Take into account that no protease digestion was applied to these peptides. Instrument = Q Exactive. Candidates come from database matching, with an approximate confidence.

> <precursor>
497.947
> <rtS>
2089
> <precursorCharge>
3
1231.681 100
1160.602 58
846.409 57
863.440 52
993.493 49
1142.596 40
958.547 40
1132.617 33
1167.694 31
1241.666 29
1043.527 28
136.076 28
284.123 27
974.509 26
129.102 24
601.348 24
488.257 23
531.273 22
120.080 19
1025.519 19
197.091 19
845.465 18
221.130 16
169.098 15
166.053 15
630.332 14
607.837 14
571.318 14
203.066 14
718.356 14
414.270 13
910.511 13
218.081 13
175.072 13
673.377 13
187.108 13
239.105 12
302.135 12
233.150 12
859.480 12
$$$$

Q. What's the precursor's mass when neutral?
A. The expression (m/z − 1.00728) × 3 evaluates to 1490.819 Da.

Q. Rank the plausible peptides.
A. DSVLRM[Oxidation]QKSVVIT [confident, 99%]

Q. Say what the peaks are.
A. 175.072 -> a2, 203.066 -> b2, 233.150 -> y2, 284.123 -> b3-H2O, 302.135 -> b3, 414.270 -> internal KSVV, 531.273 -> b9++, 571.318 -> b5, 718.356 -> b6, 846.409 -> b7, 910.511 -> b8-CH4SO, 974.509 -> b8, 1043.527 -> b9-H2O, 1132.617 -> a10, 1142.596 -> b10-H2O, 1160.602 -> b10, 1241.666 -> b11-H2O

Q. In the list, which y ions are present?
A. y2.

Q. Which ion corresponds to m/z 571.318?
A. At m/z 571.318: b5, corresponding to the first 5 residues (DSVLR), charge 1+.

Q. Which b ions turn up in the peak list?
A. b2, b3, b5, b6, b7, b8, b9 and b10.